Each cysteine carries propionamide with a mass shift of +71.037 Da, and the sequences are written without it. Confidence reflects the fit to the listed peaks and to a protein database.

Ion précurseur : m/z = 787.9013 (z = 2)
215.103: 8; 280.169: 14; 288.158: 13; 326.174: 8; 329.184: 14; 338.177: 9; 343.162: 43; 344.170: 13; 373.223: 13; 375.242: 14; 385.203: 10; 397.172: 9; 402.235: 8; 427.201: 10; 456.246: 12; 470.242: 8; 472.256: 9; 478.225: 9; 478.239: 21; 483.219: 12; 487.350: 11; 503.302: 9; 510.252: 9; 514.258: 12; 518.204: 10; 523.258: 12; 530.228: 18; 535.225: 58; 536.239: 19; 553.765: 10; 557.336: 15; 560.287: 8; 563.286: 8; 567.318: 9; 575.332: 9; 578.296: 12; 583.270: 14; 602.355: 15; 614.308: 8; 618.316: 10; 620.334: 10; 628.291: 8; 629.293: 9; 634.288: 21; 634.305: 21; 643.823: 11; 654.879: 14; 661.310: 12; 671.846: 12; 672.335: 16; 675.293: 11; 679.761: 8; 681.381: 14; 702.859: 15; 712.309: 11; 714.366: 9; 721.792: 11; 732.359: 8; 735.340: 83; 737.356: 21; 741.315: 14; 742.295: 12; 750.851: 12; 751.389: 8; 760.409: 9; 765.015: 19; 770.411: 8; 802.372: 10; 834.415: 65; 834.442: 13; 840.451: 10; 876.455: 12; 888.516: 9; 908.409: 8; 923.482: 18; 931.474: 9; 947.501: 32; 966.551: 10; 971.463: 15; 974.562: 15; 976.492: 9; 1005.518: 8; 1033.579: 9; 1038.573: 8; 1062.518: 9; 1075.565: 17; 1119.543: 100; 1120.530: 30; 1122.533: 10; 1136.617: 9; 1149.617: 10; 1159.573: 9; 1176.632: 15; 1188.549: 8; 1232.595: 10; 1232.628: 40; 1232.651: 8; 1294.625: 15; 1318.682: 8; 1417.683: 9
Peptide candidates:
1. DVQIGDIVTVGECR - 99%
Elemental formula: C65H111N19O24S; Precursor error: +7.0 ppm; Share of listed intensity explained: 38%; Protein match: Small ribosomal subunit protein uS17 (RPS11, P62280); Precursor neutral mass: 1573.788 Da; Order not shown by the fragments: D1-V2, G11-R14
Explained peaks: b2 = 215.103, b3 = 343.162, b4 = 456.246, y4-NH3 = 518.204, y9-NH3(2+) = 523.258, y4 = 535.225, y10(2+) = 560.287, b6 = 628.291, y5 = 634.305, y12-H2O(2+) = 671.846, y12-NH3(2+) = 672.335, y6 = 735.340, y7 = 834.415, b8 = 840.451, b9-H2O = 923.482, y8 = 947.501, y9 = 1062.518, y10 = 1119.543, y11 = 1232.628

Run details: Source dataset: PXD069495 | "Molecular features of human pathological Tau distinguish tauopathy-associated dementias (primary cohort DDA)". Material from Homo sapiens was analysed. The sample: material: cerebral cortex; clinical group: chronic traumatic encephalopathy; extract: sarkosyl-insoluble fraction. Peptides were generated by digestion with trypsin. Measured on timsTOF Pro.